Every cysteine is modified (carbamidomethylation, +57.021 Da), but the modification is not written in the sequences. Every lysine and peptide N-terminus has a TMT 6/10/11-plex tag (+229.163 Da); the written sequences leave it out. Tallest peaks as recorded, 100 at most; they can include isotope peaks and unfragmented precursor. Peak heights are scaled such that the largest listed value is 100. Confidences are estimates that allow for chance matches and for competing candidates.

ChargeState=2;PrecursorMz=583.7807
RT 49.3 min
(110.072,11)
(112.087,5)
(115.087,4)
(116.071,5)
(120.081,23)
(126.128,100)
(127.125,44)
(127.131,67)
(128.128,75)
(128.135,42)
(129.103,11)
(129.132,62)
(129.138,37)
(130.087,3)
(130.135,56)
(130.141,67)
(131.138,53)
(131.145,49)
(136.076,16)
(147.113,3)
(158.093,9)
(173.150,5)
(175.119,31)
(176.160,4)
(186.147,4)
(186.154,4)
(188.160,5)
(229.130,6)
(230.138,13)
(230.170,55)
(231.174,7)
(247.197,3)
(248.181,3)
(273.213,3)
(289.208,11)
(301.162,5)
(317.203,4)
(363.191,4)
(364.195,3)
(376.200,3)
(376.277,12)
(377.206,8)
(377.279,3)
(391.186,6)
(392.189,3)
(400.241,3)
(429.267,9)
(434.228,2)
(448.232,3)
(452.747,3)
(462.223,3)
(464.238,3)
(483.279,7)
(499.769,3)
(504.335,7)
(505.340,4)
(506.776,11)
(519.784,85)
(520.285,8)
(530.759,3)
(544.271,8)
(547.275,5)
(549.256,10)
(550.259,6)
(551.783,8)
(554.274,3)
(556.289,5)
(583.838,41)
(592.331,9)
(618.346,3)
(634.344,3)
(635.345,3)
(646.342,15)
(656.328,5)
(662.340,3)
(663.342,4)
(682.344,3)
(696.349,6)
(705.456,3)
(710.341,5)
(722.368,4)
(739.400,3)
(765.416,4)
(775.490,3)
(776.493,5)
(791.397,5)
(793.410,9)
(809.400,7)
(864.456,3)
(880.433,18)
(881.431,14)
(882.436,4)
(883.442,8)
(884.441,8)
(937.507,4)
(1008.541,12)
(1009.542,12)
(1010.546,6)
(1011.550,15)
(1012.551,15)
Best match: SM(+15.99)M(+15.99)YFAR - 0.99
Formula: C48[13C]4H80N11[15N]O14S2; Precursor mass error: +0.5 ppm; Precursor neutral mass: 1165.547 Da; Order not shown by the fragments: Y4-A6
Peaks accounted for: 112.09 is imm R-NH3, 120.08 is imm F, 126.13 is reporter, 127.13 is reporter, 127.13 is reporter, 128.13 is reporter, 128.14 is reporter, 129.13 is reporter, 129.14 is reporter, 130.14 is reporter, 130.14 is reporter, 131.14 is reporter, 131.15 is reporter, 136.08 is imm Y, 158.09 is y(1)-NH3, 175.12 is y(1), 229.13 is y(2)-NH3, 230.17 is intact tag, 231.17 is intact tag iso1, 289.21 is a(1), 317.20 is b(1), 376.20 is y(3)-NH3, 400.24 is b(2)-CH4SO, 464.24 is b(2), 547.28 is b(3)-CH4SO, 551.78 is precursor-CH4SO++, 556.29 is y(4), 710.34 is b(4)-CH4SO

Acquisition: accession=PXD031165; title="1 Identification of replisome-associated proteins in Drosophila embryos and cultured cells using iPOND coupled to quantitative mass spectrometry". The sample originates from Drosophila melanogaster. Experimental condition: extract: iPOND streptavidin pull-down of EdU-labelled nascent chromatin; multiplexed conditions: EdU pulse and thymidine chase replicates. Digestion protease: trypsin. Precursors were fragmented using HCD.